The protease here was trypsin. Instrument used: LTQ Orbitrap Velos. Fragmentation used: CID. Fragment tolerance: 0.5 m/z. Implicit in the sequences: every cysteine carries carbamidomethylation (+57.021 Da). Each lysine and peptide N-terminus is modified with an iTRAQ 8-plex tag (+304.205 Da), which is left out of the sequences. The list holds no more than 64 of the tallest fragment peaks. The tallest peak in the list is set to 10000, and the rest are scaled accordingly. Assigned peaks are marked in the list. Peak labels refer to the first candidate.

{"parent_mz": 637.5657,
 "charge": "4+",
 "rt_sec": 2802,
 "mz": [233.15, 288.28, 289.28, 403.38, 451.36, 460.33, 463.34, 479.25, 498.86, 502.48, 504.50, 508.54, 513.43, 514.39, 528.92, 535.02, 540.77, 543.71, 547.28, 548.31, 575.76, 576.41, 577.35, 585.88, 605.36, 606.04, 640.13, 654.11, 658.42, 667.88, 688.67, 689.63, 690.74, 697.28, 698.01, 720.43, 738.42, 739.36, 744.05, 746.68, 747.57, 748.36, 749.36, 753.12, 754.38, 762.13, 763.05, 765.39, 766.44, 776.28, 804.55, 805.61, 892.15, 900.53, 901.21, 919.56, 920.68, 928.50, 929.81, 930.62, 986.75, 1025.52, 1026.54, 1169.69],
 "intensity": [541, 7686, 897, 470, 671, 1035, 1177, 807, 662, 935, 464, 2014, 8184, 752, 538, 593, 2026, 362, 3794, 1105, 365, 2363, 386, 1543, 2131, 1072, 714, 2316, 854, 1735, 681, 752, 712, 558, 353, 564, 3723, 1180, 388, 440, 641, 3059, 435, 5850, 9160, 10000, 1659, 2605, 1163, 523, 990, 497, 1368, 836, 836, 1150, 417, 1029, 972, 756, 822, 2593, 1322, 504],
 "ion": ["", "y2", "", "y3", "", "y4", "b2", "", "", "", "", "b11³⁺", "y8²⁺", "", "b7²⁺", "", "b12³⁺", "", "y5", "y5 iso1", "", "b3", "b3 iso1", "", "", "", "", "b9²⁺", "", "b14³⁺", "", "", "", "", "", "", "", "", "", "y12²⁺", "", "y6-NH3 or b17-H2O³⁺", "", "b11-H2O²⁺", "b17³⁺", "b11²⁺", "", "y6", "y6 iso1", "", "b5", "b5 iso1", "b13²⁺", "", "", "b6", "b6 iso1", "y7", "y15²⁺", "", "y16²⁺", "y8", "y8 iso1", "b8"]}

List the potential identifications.
SALLDDHLHSEPYW(diox)SGDLR
Probability: 0.90

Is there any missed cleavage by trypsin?
No missed cleavages.

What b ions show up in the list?
b2, b3, b5, b6, b7, b8, b9, b11, b12, b13, b14 and b17.